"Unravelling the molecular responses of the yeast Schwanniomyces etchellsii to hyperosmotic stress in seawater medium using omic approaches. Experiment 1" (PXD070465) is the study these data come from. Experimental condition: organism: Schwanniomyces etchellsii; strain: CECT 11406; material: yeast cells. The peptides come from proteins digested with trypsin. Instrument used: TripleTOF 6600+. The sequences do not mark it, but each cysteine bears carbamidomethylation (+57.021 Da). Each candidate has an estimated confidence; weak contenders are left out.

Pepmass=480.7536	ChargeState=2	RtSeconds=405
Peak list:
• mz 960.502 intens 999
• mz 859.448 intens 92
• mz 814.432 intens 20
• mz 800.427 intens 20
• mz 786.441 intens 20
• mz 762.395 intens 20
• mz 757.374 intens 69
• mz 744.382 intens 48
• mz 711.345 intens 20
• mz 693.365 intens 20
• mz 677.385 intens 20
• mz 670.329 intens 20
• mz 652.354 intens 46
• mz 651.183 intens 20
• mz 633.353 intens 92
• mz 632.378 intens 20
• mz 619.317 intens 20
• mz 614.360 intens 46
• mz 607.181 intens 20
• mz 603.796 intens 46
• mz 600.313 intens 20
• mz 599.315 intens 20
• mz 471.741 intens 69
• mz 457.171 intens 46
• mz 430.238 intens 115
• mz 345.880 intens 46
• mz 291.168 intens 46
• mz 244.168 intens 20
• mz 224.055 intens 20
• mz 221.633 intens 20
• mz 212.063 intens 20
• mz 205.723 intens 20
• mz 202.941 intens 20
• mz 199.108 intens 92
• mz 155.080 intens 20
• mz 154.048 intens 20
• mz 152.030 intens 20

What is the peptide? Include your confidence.
TPEQTLSGK
Conf.: high

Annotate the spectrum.
* 291.168 = y3
* 633.353 = y6
* 762.395 = y7
* 859.448 = y8
* 430.238 = y8²⁺
* 199.108 = b2
* 670.329 = b6
* 757.374 = b7
* 744.382 = y7-H2O
* 471.741 = p-H2O²⁺
* 960.502 = p

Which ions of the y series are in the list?
y3, y6, y7 and y8.

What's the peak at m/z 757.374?
mz=757.374; ion=b7; description=the first 7 residues (TPEQTLS), charge 1+

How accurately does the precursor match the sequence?
The calculated m/z comes out at 480.7535, for an error of +0.3 ppm.